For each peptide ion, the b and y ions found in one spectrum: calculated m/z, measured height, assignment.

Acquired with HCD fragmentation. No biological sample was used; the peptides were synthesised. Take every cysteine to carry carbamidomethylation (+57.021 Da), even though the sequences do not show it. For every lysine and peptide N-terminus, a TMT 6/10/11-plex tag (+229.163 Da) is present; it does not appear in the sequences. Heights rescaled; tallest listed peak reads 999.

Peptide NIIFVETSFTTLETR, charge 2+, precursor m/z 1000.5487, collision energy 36
175.119=260 <y_1>;
276.167=470 <y_2>;
344.213=949 <b_1>;
405.209=30 <y_3>;
457.297=999 <b_2>;
518.293=40 <y_4>;
570.381=809 <b_3>;
619.341=30 <y_5>;
717.450=569 <b_4>;
720.389=20 <y_6>;
816.518=270 <b_5>;
867.457=70 <y_7>;
945.561=230 <b_6>;
954.489=160 <y_8>;
1046.608=140 <b_7>;
1055.537=310 <y_9>;
1133.640=60 <b_8>;
1184.579=340 <y_10>;
1283.648=360 <y_11>;
1381.756=30 <b_10>;
1430.716=689 <y_12>;
1543.800=460 <y_13>;
1656.884=180 <y_14>;
1724.931=30 <b_13>

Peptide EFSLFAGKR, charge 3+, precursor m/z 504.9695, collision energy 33
175.119=839 <y_1>;
295.203=60 <y_3^2+>;
330.721=190 <y_4^2+>;
359.213=529 <b_1>;
404.256=150 <y_5^2+>;
460.798=70 <y_6^2+>;
504.314=210 <y_7^2+>;
577.848=589 <y_8^2+>;
589.398=90 <y_3>;
593.313=809 <b_3>;
660.435=80 <y_4>;
669.895=659 <b_8^2+>;
706.397=999 <b_4>;
807.504=80 <y_5>;
853.466=250 <b_5>;
924.503=60 <b_6>

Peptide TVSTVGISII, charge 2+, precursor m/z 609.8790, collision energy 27
245.186=311 <y_2>;
332.218=156 <y_3>;
618.366=298 <b_4>;
717.434=999 <b_5>;
774.456=830 <b_6>;
887.540=779 <b_7>;
888.540=208 <y_9>;
974.572=688 <b_8>